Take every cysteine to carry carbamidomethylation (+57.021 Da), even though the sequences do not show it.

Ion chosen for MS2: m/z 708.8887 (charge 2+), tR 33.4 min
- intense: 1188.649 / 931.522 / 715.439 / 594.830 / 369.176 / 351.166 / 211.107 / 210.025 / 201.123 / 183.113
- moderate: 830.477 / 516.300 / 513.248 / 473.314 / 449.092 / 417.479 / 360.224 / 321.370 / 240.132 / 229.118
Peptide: EVGTVTDNKINVK (near certain, 99%)
Modified residues: none | Elemental formula: C60H105N17O22 | Calculated monoisotopic mass: 1415.7620 Da | Precursor error: +0.6 ppm | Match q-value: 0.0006 | Neutral mass: 1415.763 Da
Ions assigned: 360.224 -> y3+ | 473.314 -> y4+ | 715.439 -> y6+ | 830.477 -> y7+ | 931.522 -> y8+ | 1188.649 -> y11+ | 594.830 -> y11++ | 229.118 -> b2+ | 211.107 -> b2-H2O+ | 369.176 -> b4-H2O+ | 201.123 -> a2+

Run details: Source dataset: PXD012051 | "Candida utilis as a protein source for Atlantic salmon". Derived from Salmo salar. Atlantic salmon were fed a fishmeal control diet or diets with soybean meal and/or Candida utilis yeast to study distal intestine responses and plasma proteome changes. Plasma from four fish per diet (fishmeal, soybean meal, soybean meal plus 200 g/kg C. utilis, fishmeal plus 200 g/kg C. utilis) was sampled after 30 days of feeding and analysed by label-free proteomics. Plasma diluted to 40 µg protein, in-solution trypsin digestion, ZipTip C18 cleanup; nanoLC on 50 cm Acclaim PepMap C18 coupled to Q Exactive, DDA top-10 HCD, label-free MS1 quantification with MaxQuant. The peptides result from digestion with trypsin. Instrument: Q Exactive.